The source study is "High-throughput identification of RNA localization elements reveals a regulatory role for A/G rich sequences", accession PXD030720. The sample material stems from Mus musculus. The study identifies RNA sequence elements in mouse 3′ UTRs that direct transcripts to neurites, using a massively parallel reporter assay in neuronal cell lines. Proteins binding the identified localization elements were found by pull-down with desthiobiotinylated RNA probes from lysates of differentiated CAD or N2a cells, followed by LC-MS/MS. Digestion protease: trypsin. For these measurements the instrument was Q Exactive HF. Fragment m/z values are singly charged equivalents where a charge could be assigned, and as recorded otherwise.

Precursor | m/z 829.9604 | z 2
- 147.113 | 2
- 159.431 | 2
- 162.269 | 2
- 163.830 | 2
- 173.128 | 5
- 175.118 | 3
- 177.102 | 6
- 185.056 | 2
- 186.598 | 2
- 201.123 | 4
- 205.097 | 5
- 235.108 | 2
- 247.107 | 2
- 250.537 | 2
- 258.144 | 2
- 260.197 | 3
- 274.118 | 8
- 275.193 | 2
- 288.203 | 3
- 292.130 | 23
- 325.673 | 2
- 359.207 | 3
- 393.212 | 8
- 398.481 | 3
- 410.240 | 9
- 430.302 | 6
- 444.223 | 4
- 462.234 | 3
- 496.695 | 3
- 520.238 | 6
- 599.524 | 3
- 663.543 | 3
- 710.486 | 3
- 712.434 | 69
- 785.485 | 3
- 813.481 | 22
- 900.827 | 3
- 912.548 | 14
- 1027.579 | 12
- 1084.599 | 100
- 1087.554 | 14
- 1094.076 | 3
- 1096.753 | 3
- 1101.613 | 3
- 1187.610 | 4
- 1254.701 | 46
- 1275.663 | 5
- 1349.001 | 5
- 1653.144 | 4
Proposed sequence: GFSIGIGDVTPGQGLLK (0.99)
PTMs: none
Chemical formula: C75H123N19O23
Monoisotopic mass: 1657.9039 Da
Error: +1.4 ppm
Explained intensity: 75%
Bond coverage: 12 of 16
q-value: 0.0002
Source protein: DNA-directed RNA polymerase subunit (Polr3a, B2RXC6)
Stretches of unproven order: G1-F2, P11-Q13, G14-L15
Annotated peaks: {"1084.599": "y11", "712.434": "y7", "1254.701": "y13", "292.130": "b3", "813.481": "y8", "912.548": "y9", "1027.579": "y10", "274.118": "b3-18", "177.102": "a2", "430.302": "y4", "205.097": "b2", "173.128": "internal-SI-28", "444.223": "b5-18", "201.123": "internal-SI", "260.197": "y2", "462.234": "b5", "235.108": "internal-FS", "147.113": "y1", "258.144": "internal-SIG"}